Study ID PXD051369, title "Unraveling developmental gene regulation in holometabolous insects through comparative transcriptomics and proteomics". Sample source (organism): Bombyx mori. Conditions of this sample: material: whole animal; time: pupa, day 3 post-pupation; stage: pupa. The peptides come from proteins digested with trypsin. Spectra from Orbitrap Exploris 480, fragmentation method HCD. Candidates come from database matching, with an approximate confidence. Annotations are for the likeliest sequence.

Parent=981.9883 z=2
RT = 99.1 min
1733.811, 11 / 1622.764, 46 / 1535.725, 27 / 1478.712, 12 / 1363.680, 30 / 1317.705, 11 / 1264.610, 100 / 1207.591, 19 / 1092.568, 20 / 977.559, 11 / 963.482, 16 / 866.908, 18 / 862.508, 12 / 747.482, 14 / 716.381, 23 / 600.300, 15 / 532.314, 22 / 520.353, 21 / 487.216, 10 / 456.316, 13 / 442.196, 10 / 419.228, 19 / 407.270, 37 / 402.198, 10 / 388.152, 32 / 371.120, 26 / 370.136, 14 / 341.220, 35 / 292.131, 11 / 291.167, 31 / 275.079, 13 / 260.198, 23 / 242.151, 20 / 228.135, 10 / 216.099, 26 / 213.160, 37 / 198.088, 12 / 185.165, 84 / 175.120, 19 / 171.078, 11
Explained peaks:
y2 +LK 260.20
y3 +F 407.27
y4 +L 520.35
y6 +NL 747.48
y7 +D 862.51
y9 +DD 1092.57
y10 +D 1207.59
y11 +G 1264.61
y12 +V 1363.68
y13 +D 1478.71
y14 +G 1535.73
y15 +S 1622.76
b2 +VI 213.16
b3 +Q 341.22
b6 +SGD 600.30
y16-NH3 1733.81
y16-H2O++ 866.91
a2 185.17
int(QS-H2O) 198.09
int(QS) 216.10
int(NL) 228.14
int(IQ) 242.15
int(QSGD) 388.15
Best match: VIQSGDVGDDDDNLLFLK
Match confidence: almost certain
PTMs: none
Formula: C85H135N21O32
Theoretical neutral mass: 1961.9582 Da
Precursor mass error: +2.0 ppm
Cleavages seen: 13 of 17
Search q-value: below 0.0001
Taxon: Bombyx mori
Measured neutral mass: 1961.962 Da